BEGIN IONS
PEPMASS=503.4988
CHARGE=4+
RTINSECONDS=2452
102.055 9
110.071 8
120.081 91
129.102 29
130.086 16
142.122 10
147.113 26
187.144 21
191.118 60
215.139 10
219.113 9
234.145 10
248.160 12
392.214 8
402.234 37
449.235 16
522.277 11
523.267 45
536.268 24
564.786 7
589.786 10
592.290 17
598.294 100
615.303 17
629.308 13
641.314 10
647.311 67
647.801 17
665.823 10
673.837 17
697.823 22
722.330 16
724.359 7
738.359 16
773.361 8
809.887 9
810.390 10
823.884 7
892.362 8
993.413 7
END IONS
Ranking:
* AFGQGGRRTNPFGESGGSTK (high)
Mods: none | Formula: C84H131N29O29 | Monoisotopic mass: 2009.9667 Da | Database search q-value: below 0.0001 | Protein match: DCC-interacting protein 13-alpha (APPL1, Q9UKG1) | Measured neutral mass: 2009.966 Da
Interpreted peaks: 102.055 [imm(E)]; 120.081 [imm(F)]; 129.102 [y1-H2O]; 130.086 [y1-NH3]; 147.113 [y1]; 191.118 [a2]; 219.113 [b2]; 248.160 [y2]; 392.214 [y4]; 449.235 [y5]; 523.267 [b10²⁺]; 536.268 [y6]; 598.294 [y18³⁺]; 647.311 [y19³⁺]; 673.837 [b13²⁺]; 722.330 [y8]; 738.359 [b14²⁺]; 773.361 [b15-NH3²⁺]; 810.390 [b16²⁺]

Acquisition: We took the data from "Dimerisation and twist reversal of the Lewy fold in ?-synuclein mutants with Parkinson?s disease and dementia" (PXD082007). The sample was prepared from Homo sapiens. Experimental condition: material: brain; extract: sarkosyl-insoluble fraction; clinical group: Parkinson's disease; method: label-free LC-MS/MS, Q Exactive Plus. Enzyme used for proteolysis: trypsin. Acquired with HCD fragmentation.